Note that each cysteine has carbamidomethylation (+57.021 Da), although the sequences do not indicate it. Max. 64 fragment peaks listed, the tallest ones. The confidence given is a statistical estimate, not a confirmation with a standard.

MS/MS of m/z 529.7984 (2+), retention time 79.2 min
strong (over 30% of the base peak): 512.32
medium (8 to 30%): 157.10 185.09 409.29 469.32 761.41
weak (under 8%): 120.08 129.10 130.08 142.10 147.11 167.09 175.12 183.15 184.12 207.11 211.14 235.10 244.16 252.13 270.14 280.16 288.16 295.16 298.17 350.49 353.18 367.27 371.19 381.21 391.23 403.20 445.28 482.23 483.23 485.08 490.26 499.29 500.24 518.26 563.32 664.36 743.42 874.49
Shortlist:
1) SPLPTATFPK, probability 99%
Modified residues: none; Molecular formula: C50H79N11O14; Error: +1.4 ppm; Share of listed intensity explained: 33%; Cleavages seen: 7 of 9; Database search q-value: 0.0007; Residues the ladder does not order: S1-P2, A6-T7
Peaks accounted for: 120.08 (immonium F) | 129.10 (y1-H2O) | 130.08 (y1-NH3) | 147.11 (y1) | 157.10 (a2) | 185.09 (b2) | 244.16 (y2) | 270.14 (internal-PTA) | 280.16 (b3-H2O) | 298.17 (b3) | 371.19 (internal-PTAT) | 381.21 (y7²⁺) | 391.23 (y3) | 518.26 (internal-PTATF) | 563.32 (y5) | 664.36 (y6) | 743.42 (y7-H2O) | 761.41 (y7) | 874.49 (y8)

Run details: The sample: organism: Nicotiana benthamiana. Proteins were digested with trypsin. Which instrument and fragmentation? Orbitrap Exploris 480 and HCD.